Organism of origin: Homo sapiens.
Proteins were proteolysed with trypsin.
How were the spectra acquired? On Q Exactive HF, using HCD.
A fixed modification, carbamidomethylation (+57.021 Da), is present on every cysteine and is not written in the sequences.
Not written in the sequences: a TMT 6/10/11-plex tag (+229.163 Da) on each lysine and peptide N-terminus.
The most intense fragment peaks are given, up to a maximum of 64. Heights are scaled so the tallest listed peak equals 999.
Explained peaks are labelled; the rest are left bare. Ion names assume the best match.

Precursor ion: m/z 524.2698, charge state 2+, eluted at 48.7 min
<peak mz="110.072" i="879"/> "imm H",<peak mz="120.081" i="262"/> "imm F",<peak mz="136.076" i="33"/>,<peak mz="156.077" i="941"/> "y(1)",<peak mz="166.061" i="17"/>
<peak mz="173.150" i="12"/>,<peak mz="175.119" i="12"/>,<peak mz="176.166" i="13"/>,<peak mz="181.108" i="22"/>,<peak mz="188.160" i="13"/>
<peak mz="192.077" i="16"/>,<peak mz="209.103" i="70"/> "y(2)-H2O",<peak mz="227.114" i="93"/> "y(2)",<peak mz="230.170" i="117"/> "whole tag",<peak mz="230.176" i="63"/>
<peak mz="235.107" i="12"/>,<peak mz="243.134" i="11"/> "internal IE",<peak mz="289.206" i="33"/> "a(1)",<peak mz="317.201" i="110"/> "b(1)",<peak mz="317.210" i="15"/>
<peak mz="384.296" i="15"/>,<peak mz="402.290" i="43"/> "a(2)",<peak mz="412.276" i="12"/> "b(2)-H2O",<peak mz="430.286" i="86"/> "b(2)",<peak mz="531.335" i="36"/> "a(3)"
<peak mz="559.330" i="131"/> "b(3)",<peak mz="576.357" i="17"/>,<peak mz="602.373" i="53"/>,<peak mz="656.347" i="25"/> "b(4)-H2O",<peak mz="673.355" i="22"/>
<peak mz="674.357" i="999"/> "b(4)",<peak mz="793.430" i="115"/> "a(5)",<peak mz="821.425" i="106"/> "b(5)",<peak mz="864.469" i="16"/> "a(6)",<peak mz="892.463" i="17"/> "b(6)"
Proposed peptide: SIEDFAH, 0.99
Chemical formula: C44[13C]4H71N10[15N]O15
Theoretical neutral mass: 1046.5236 Da
Error: +1.4 ppm
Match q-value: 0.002
Measured neutral mass: 1046.525 Da